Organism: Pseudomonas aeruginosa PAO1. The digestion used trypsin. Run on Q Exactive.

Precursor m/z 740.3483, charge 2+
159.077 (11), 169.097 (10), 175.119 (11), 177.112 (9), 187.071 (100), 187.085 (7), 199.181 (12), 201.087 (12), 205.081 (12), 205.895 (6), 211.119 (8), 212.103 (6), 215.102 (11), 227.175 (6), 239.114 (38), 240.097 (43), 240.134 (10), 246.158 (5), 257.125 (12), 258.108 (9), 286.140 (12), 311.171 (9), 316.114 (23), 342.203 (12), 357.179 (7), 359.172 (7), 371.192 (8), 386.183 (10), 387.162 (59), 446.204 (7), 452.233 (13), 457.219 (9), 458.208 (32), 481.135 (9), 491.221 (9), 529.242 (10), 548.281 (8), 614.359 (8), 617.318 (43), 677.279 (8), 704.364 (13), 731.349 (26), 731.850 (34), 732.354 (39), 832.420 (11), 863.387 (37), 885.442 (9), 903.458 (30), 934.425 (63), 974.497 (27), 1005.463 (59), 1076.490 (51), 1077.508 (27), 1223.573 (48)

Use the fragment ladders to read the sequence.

Taking the precursor at m/z 740.3483 with its charge of 2+, we get a neutral mass of 1478.682 Da.

In the y series, reading runs from the C-terminus and begins at water plus a proton (19.018):
y1 175.119: +156.101 = R
y2 246.158: +71.039 = A
y ion 617.318: +371.160 = a gap of unknown composition
y ion 732.354: +115.036 = D
y ion 934.425: +202.071 = a gap that could be A + M, or D + S
y ion 1005.463: +71.038 = A
y ion 1076.490: +71.027 = A
y ion 1223.573: +147.083 = F
Subtract the last y ion from the whole peptide (MH+): 256.12 = a gap consistent with Q + Q

b series, N-terminal residue first, counted from a proton (1.007):
b2 257.125: +256.118 = a gap consistent with Q + Q
b ion 863.387: +606.262 = a gap of unknown composition

These singly charged ions give only part of the sequence: (256.118 Da)FAA(202.071 Da)D(371.160 Da)AR.

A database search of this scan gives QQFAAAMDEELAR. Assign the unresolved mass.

256.118 = QQ (calculated 256.117)
202.071 = AM (calculated 202.078)
371.160 = EEL (calculated 371.169)
Its calculated mass is 1478.682 Da, and the precursor gives 1478.682.

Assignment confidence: 99%
Annotation:
y1	175.119
b2-H2O	239.114
b2-NH3	240.097
y2	246.158
b2	257.125
b3-H2O	386.183
b3-NH3	387.162
b4-H2O	457.219
b4-NH3	458.208
b5-NH3	529.242
y5	617.318
precursor-H2O 2+	731.349
precursor-H2O 2+ M+1	731.850
y6	732.354
b8	863.387
y8	934.425
y9	1005.463
y10	1076.490
y11	1223.573